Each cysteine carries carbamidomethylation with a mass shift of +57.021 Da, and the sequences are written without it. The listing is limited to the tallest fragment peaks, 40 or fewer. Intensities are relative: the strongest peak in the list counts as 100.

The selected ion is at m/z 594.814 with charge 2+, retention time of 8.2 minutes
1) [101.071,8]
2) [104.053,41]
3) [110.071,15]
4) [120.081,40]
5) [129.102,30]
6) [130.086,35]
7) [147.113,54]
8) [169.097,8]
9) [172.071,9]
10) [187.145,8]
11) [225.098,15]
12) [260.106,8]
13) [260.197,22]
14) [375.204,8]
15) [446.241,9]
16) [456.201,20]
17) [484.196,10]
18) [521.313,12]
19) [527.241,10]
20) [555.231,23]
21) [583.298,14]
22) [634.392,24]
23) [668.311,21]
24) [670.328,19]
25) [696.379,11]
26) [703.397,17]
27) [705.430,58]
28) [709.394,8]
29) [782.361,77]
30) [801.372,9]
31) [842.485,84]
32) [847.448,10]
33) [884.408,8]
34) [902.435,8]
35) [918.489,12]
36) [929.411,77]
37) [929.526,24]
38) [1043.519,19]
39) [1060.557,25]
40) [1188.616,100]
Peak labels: 147.113 [y(1) +K], 260.197 [y(2) +I], 521.313 [y(4) +NF], 634.392 [y(5) +L], 705.430 [y(6) +A], 842.485 [y(7) +H], 929.526 [y(8) +S], 1060.557 [y(9) +M], 260.106 [b(3) +GAM], 484.196 [b(5) +SH], 555.231 [b(6) +A], 668.311 [b(7) +L], 782.361 [b(8) +N], 129.102 [y(1)-H2O], 130.086 [y(1)-NH3], 1043.519 [y(9)-NH3], 101.071 [a(2)], 456.201 [a(5)], 527.241 [a(6)], 1188.616 [prec], 225.098 [internal SH], 375.204 [internal LNF], 446.241 [internal ALNF], 104.053 [imm(M)], 110.071 [imm(H)], 120.081 [imm(F)]
Candidates: {"GAMSHALNFIK": "99%"}
Modifications: none | Molecular formula: C53H85N15O14S | Monoisotopic mass: 1187.6121 Da | Explained intensity: 78% | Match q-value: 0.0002 | Residues the ladder does not order: G1-A2

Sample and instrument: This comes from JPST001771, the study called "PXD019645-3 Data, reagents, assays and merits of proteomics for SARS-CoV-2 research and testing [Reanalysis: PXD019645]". Conditions of this sample: material: cells. The proteins were cleaved with trypsin. Instrument: Orbitrap Fusion Lumos.